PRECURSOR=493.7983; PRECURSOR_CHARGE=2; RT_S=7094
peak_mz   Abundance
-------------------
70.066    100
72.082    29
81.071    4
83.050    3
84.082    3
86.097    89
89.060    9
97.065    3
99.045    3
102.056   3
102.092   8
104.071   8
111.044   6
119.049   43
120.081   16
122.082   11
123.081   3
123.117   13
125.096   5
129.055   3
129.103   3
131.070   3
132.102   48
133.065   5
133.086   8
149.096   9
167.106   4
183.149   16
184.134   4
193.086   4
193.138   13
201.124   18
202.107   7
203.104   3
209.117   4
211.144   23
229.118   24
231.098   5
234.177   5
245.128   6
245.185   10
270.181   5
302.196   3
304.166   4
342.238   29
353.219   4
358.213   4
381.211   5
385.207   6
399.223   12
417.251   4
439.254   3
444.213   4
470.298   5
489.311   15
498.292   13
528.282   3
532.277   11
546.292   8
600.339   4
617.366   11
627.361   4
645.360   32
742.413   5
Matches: {"VVAEFVPLI": 0.55, "VEIGVFPLI": 0.35}
Observed mass: 985.582 Da
What each peak is (best match):
- y1, 132.102
- y2, 245.185
- y3, 342.238
- b3, 270.181
- b4, 399.223
- b5, 546.292
- b6, 645.360
- b7, 742.413
- b4-H2O, 381.211
- b5-H2O, 528.282
- a6, 617.366
- PL-CO internal, 183.149
- PL internal, 211.144
- imm. P, 70.066
- imm. V, 72.082
- imm. L/I, 86.097
- imm. E, 102.056
- imm. F, 120.081

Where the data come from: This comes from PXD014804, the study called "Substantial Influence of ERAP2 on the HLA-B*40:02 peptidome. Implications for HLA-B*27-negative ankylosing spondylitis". The sample analysed here came from Homo sapiens. Sample conditions: strain: HMy2.C1R transfected with HLA-B*40:02; material: B lymphoblastoid cells; extract: HLA class I-bound peptides (W6/32 immunoaffinity, acid elution). Measurement was carried out with no protease digestion. The fragmentation method was HCD, and the measurements were made on Q Exactive.